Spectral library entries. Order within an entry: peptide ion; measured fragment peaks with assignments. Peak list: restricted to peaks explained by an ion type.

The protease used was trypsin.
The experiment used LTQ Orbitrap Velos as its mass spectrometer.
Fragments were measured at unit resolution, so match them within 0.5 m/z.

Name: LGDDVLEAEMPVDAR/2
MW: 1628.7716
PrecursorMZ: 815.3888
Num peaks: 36
246.1 103 y2
361.1 51 y3
401.1 72 b4
472.2 65 a5
482.1 68 b5-18
500.2 135 b5
557.3 999 y5
558.3 190 y5 iso1
585.2 81 a6
595.3 59 b6-18
613.3 210 b6
614.2 56 b6 iso1
688.3 662 y6
689.3 217 y6 iso1
714.3 58 a7
724.4 93 b7-18
742.3 241 b7
743.3 111 b7 iso1
785.4 58 a8
799.4 123 y7-18
888.4 654 y8
889.4 277 y8 iso1
924.4 59 b9-18
942.3 323 b9
943.4 135 b9 iso1
999.4 59 y9-18
1017.4 563 y9
1018.4 239 y9 iso1
1055.4 62 b10-18
1073.4 407 b10
1074.4 239 b10 iso1
1130.5 444 y10
1131.5 251 y10 iso1
1269.6 50 b12
1384.6 90 b13
1385.6 65 b13 iso1
Confidence: 99%

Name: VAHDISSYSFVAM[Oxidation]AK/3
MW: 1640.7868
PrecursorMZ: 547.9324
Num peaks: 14
355.9 133 b7^2
423.4 191 b4
436.3 462 y4
510.5 209 y9^2
535.5 999 y5
603.9 321 b11^2
623.4 253 b6
624.5 131 b6 iso1
682.5 214 y6
692.4 230 b7-18
710.4 364 b7
711.5 166 b7 iso1
769.4 205 y7
873.4 133 b8
Confidence: 99%

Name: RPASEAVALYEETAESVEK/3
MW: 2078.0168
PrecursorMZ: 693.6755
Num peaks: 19
448.3 201 b9^2
462.3 440 y4
529.9 282 b10^2
591.3 390 y5
594.4 272 b11^2 or b6-18
649.5 199 y11^2
658.7 326 b12^2
662.4 405 y6
709.5 285 b13^2
744.9 485 b14^2
763.4 201 y7
782.4 179 b8
809.5 999 b15^2
892.3 201 y8
895.5 276 b9
902.4 186 b17^2
913.5 141 y17^2
967.0 602 b18^2
1021.4 183 y9
Confidence: 99%